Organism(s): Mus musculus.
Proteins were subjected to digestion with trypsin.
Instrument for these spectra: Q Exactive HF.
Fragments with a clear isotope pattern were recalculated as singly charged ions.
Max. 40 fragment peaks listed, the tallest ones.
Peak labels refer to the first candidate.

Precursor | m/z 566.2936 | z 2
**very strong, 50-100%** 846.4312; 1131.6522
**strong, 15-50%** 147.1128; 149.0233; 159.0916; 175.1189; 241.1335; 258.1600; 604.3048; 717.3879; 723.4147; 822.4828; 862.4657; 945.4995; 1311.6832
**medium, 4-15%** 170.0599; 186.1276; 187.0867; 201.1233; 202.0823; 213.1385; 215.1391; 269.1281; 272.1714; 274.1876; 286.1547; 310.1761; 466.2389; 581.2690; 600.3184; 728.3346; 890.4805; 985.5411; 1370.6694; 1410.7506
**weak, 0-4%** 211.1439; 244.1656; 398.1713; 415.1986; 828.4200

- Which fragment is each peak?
  846.4312,y7
258.1600,a2
945.4995,y8
604.3048,y5
717.3879,y6
159.0916,Imm-W
175.1189,y1
274.1876,y2
286.1547,b2
201.1233,int IS
202.0823,int SN
415.1986,b3
828.4200,y7-H2O

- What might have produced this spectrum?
  WVEISNEVR
ID confidence: very high
Not ruled out: none

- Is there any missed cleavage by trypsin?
  No missed sites.

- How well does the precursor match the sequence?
  Compared with the calculated m/z (566.2933), the error amounts to +0.6 ppm.